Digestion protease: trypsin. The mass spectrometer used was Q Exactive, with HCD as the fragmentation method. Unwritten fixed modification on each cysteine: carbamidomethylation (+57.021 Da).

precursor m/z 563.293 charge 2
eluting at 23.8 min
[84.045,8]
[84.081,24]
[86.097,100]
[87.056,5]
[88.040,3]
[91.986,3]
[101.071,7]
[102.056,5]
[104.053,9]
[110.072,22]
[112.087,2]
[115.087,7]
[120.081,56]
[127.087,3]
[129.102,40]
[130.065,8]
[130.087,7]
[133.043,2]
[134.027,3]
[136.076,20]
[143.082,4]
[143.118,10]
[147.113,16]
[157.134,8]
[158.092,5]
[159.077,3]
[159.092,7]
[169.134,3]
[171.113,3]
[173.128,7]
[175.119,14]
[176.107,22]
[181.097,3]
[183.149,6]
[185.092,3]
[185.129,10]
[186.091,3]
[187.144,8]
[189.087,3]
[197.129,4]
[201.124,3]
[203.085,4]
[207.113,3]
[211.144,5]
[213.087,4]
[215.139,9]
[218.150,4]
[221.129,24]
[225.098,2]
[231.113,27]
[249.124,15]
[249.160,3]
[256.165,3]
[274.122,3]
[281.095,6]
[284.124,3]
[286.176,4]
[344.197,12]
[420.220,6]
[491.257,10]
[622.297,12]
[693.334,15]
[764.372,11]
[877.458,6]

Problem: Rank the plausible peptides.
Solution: FTLAAMASTGR (near certain, 99%)

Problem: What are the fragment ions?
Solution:
- imm L/I, 86.097
- imm M, 104.053
- imm R-NH3, 112.087
- internal AA-CO, 115.087
- imm F, 120.081
- internal AA, 143.082
- internal LA-CO, 157.134
- y1-NH3, 158.092
- internal AS, 159.077
- y1, 175.119
- internal LA, 185.129
- internal TL-CO, 187.144
- internal ST, 189.087
- internal TL-H2O, 197.129
- internal AM, 203.085
- internal TL, 215.139
- a2, 221.129
- b2-H2O, 231.113
- b2, 249.124
- internal LAA, 256.165
- internal AAM, 274.122
- internal TLA, 286.176
- b3-H2O, 344.197
- y4, 420.220
- y5, 491.257
- y6, 622.297
- y7, 693.334
- y8, 764.372
- y9, 877.458

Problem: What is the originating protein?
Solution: Valine--tRNA ligase (valS, A0ABR9Z8G5), residues 616 to 626.

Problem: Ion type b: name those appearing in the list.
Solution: b2.

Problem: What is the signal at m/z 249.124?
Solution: At m/z 249.124 the ion is b2, which denotes the first 2 residues (FT), charge 1+.

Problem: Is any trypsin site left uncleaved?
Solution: Zero.